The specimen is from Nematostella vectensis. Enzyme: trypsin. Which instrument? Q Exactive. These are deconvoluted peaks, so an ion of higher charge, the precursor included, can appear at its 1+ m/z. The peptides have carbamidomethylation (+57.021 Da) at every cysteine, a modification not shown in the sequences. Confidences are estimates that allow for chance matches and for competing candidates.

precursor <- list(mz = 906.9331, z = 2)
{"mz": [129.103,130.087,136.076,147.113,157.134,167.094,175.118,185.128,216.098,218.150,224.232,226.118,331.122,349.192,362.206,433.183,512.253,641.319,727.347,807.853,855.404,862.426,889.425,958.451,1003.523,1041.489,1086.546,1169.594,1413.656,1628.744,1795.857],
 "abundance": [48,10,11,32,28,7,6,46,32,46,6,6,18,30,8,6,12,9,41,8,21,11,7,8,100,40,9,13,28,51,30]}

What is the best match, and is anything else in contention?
{"ALSQDEKWQSQYMAK": "secure, 99%"}

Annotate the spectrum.
1628.744 is y13, 129.103 is y1-18, 218.150 is y2, 185.128 is b2, 727.347 is y6, 1041.489 is y8, 216.098 is internal SQ, 147.113 is y1, 349.192 is y3, 157.134 is a2, 1413.656 is y11, 855.404 is y7, 1169.594 is y9, 512.253 is y4, 136.076 is immonium Y, 862.426 is y14-18(2+), 130.087 is y1-17, 958.451 is b8

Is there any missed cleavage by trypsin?
1, located after K7.

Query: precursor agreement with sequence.
m/z calculated: 906.9329. Resulting error: +0.2 ppm.

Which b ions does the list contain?
b2 and b8.

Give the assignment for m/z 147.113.
mz=147.113; ion=y1; description=the last residue (K), charge 1+